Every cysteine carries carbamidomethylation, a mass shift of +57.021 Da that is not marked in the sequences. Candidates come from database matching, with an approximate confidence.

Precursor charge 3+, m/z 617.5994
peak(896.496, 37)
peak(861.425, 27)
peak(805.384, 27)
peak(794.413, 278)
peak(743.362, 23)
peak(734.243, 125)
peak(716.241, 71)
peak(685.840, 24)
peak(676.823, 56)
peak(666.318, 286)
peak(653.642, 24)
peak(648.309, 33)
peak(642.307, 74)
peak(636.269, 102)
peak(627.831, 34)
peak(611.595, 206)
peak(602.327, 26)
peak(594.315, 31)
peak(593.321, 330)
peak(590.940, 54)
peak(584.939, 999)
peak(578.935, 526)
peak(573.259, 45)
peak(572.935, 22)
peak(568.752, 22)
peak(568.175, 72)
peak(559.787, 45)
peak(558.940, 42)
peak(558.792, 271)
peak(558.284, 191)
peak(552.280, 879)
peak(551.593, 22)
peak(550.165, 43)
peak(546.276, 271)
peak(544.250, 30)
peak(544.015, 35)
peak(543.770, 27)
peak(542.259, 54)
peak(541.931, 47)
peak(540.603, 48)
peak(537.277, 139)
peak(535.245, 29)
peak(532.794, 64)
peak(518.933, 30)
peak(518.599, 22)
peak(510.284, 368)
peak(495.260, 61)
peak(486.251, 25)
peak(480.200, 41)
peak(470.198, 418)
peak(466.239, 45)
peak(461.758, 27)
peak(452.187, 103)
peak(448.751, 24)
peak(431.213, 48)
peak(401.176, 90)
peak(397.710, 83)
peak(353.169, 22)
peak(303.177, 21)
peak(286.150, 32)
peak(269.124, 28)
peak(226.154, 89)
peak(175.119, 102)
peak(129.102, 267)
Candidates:
  ERDS[Phospho]PS[Phospho]PKKEAYQR, 0.99
Formula: C71H117N23O31P2; Precursor error: +0.1 ppm; Source protein: Pre-mRNA-splicing factor CWC25 homolog (Cwc25, Q9DBF7); Protein positions: 304-317; Organism: Mus musculus; Order taken from the database: E1-R2, P5-S6
Ions assigned: 175.119 (y1), 226.154 (int PK), 269.124 (b2-NH3), 286.150 (b2), 303.177 (y2), 397.710 (y6²⁺), 401.176 (b3), 461.758 (y7²⁺), 466.239 (y3), 470.198 (b4-H3PO4), 480.200 (b8-H3PO4²⁺), 510.284 (y8²⁺), 537.277 (y4), 544.250 (b9-H3PO4²⁺), 550.165 (b4-H2O), 568.175 (b4), 584.939 (precursor-H3PO4³⁺), 593.321 (y10-H3PO4²⁺), 611.595 (precursor-H2O³⁺), 642.307 (y10²⁺), 648.309 (y5-H2O), 666.318 (y5), 676.823 (y11-H3PO4²⁺), 734.243 (b6-H3PO4), 794.413 (y6)

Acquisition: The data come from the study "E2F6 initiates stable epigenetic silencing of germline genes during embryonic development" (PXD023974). Sampled organism(s): Mus musculus. Recorded for this sample: strain: E14TG2a embryonic stem cells; material: nuclear extract; genotype: 3xHA-E2F6 expressing; treatment: anti-HA immunoprecipitation. Run on Q Exactive Plus.